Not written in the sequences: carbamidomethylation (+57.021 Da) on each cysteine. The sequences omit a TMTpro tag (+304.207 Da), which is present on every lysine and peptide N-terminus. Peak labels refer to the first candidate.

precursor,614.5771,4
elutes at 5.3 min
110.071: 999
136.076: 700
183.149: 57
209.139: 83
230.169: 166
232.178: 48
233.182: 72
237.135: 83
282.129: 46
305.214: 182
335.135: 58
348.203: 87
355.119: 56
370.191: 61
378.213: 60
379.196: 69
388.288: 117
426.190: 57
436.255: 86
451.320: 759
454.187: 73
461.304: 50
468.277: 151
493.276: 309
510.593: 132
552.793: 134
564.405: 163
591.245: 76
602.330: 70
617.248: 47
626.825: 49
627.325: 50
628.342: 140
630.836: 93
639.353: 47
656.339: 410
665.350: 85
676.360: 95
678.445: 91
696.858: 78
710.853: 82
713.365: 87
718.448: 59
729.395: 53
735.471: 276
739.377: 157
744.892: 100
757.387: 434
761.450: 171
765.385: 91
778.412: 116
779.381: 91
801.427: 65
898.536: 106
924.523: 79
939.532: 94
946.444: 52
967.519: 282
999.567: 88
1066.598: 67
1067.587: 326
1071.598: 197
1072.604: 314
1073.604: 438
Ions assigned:
ion	m/z
immonium H	110.071
y1	451.320
immonium Y	136.076
b4	757.387
b3	656.339
b2	493.276
b6	967.519
y4	735.471
intact tag	305.214
y2	564.405
b4-H2O	739.377
a3	628.342
b7++	552.793
y5	898.536
y10++	744.892
y9++	676.360
a6	939.532
b9++	630.836
b11++	779.381
y3	678.445
int(PLH)	348.203
b1	436.255
int(HV)	237.135
int(HV-CO)	209.139
b10++	710.853
int(HVGC)	454.187
b8++	602.330
y11++	801.427
y4-NH3	718.448
int(YGN)	335.135
int(GCH)	355.119
a4	729.395
b14++	946.444
y8++ M+1	627.325
y8++	626.825
Potential peptides:
* MGYTPLHVGCHYGNIK, 0.99
Chemical formula: C98[13C]14H173N25[15N]4O28S2
Error: -0.2 ppm
From protein: Ankyrin-3 (ANK3, Q12955)
Protein positions: 729-744
Protein's organism: Homo sapiens
Measured neutral mass: 2454.279 Da
Residues the ladder does not order: none

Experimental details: The analysed material came from Homo sapiens. Sample conditions: run type: fraction series; material: spinal cord tissue; extract: high-pH reversed-phase peptide fraction; fraction: 24. The digest was prepared with trypsin. Acquired on Orbitrap Astral with HCD.